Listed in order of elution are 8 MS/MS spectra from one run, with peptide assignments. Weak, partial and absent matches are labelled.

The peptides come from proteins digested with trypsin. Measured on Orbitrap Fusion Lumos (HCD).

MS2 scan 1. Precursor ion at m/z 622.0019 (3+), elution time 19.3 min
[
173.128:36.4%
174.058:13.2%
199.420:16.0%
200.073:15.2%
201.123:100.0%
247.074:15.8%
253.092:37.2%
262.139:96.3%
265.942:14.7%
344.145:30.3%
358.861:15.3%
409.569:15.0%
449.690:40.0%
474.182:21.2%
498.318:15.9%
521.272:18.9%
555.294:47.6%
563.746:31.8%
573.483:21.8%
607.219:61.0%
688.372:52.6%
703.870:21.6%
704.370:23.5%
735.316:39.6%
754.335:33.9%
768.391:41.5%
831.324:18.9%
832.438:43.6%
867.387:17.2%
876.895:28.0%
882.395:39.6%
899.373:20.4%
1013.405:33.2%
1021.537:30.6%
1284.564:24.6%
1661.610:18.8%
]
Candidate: SLKEGQTVSFVAERGQK 90%
PTMs: none
Calculated mass: 1862.9850 Da
Explained intensity: 35%
Neutral mass: 1862.984 Da
Annotated peaks: 688.372 [y6] | 1021.537 [y9] | 703.870 [y13^2+] | 768.391 [y14^2+] | 832.438 [y15^2+] | 555.294 [y15^3+] | 201.123 [b2] | 173.128 [a2] | 704.370 [y13^2+ M+1]

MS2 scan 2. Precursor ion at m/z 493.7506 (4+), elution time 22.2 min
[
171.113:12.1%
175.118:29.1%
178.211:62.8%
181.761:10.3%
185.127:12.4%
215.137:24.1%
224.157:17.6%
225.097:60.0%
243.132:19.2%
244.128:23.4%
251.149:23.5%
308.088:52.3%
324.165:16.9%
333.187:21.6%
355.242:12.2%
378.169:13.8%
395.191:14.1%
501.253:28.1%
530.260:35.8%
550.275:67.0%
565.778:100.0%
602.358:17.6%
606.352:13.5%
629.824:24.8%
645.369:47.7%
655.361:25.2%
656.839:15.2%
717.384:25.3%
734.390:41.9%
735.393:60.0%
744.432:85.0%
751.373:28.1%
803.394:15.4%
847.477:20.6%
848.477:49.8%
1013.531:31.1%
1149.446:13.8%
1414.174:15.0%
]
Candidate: SHVFGWKAEEAVENGRR 90%
PTMs: none
Calculated mass: 1970.9711 Da
Explained intensity: 34%
Neutral mass: 1970.973 Da
Annotated peaks: 175.118 [y1] | 530.260 [y9^2+] | 565.778 [y10^2+] | 629.824 [y11^2+] | 751.373 [y13^2+] | 501.253 [y13^3+] | 550.275 [y14^3+] | 225.097 [b2] | 324.165 [b3] | 243.132 [y4-17^2+]

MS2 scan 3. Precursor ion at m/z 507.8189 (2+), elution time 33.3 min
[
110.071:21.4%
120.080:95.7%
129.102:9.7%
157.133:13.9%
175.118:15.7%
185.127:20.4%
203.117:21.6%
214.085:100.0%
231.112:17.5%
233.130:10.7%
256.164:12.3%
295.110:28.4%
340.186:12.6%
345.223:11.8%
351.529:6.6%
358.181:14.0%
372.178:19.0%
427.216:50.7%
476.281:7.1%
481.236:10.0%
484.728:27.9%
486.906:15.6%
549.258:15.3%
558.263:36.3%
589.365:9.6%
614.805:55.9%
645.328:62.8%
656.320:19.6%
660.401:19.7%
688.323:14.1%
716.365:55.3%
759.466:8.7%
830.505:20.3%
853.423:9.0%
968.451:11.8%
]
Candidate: IAAVALTVTR 90%
PTMs: none
Calculated mass: 1013.6233 Da
Explained intensity: 14%
Neutral mass: 1013.623 Da
Annotated peaks: 175.118 [y1] | 476.281 [y4] | 589.365 [y5] | 660.401 [y6] | 759.466 [y7] | 830.505 [y8] | 185.127 [b2] | 256.164 [b3] | 157.133 [a2]
Likely interfering peptide: FM[Oxidation]IFDHAGNEVAR (3+, m/z 508.24): 295.110 [b2] | 345.223 [y3] | 645.328 [y6] | 716.365 [y7] | 853.423 [y8] | 968.451 [y9]

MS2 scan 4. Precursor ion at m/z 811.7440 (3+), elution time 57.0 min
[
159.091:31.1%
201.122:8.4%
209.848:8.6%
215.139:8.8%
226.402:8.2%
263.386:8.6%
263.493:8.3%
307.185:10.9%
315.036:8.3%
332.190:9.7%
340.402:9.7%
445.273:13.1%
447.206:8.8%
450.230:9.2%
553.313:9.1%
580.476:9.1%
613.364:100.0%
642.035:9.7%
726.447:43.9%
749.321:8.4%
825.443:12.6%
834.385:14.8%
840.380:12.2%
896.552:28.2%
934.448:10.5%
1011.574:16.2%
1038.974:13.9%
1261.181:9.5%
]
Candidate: MKVEC[Carbamidomethyl]SVVTSDWDGIIPALNAK 90%
PTMs: carbamidomethylation on C5
Calculated mass: 2432.2080 Da
Explained intensity: 61%
Neutral mass: 2432.210 Da
Annotated peaks: 332.190 [y3] | 445.273 [y4] | 613.364 [y6] | 307.185 [y6^2+] | 726.447 [y7] | 896.552 [y9] | 1011.574 [y10] | 834.385 [b7] | 201.122 [y2-17] | 159.091 [imm(W)]

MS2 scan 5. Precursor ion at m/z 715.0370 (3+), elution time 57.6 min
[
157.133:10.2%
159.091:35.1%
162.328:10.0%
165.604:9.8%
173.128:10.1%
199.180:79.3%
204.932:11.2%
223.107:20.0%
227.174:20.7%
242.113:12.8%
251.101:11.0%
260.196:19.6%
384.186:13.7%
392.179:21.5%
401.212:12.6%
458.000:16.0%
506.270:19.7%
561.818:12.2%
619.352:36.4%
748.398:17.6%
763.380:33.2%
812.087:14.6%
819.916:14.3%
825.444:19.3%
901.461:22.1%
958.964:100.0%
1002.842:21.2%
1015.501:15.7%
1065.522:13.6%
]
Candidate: LIDYLVDEFKKESGMDLK 90%
PTMs: none
Calculated mass: 2142.0919 Da
Explained intensity: 53%
Neutral mass: 2142.089 Da
Annotated peaks: 260.196 [y2] | 506.270 [y4] | 763.380 [y13^2+] | 819.916 [y14^2+] | 901.461 [y15^2+] | 958.964 [y16^2+] | 1015.501 [y17^2+] | 227.174 [b2] | 199.180 [a2] | 392.179 [int(IDY)]

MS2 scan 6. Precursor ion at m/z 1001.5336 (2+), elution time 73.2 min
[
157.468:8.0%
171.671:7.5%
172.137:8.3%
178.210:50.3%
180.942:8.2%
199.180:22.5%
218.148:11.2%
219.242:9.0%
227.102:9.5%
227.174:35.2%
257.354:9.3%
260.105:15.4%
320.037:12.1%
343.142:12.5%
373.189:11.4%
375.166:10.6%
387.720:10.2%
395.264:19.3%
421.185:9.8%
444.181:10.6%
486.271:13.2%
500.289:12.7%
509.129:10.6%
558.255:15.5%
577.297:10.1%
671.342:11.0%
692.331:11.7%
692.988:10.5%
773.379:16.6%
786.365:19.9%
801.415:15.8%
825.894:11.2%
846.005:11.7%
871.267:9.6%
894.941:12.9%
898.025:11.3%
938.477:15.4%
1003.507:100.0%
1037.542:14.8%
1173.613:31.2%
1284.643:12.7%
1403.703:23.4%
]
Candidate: LIVC[Carbamidomethyl]ITEGIPTLDMLDAK 90%
PTMs: carbamidomethylation on C4
Calculated mass: 2001.0526 Da
Explained intensity: 46%
Neutral mass: 2001.053 Da
Annotated peaks: 218.148 [y2] | 577.297 [y5] | 692.331 [y6] | 1003.507 [y9] | 1173.613 [y11] | 1403.703 [y13] | 227.174 [b2] | 486.271 [b4] | 1284.643 [y12-18] | 199.180 [a2] | 373.189 [int(IVC[Carbamidomethyl])] | 375.166 [int(C[Carbamidomethyl]IT)] | 558.255 [int(PTLDM)] | 671.342 [int(PTLDML)]

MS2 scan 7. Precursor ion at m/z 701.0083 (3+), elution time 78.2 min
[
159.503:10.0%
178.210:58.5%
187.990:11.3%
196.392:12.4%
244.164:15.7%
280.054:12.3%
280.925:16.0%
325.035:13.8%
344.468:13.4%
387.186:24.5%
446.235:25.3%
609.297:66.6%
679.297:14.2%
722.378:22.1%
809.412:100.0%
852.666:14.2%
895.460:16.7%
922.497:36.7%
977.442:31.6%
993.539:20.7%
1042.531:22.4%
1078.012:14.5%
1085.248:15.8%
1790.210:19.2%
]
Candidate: QYAPMSIADMALSLYAAER 90%
PTMs: none
Calculated mass: 2100.0020 Da
Explained intensity: 54%
Neutral mass: 2100.003 Da
Annotated peaks: 446.235 [y4] | 609.297 [y5] | 722.378 [y6] | 809.412 [y7] | 922.497 [y8] | 993.539 [y9] | 977.442 [b9] | 387.186 [int(SIAD)]

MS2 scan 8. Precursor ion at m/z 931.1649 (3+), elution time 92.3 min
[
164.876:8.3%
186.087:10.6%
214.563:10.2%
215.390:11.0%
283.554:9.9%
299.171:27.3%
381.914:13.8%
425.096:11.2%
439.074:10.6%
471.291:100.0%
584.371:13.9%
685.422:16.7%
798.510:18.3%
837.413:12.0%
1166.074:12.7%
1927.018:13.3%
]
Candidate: NALEQLGQIVADQLENGAEITLPGIGK 60%
Neutral mass: 2790.473 Da
Annotated peaks: 471.291 [y5] | 584.371 [y6] | 685.422 [y7] | 798.510 [y8] | 186.087 [b2] | 299.171 [b3] | 837.413 [b8-17]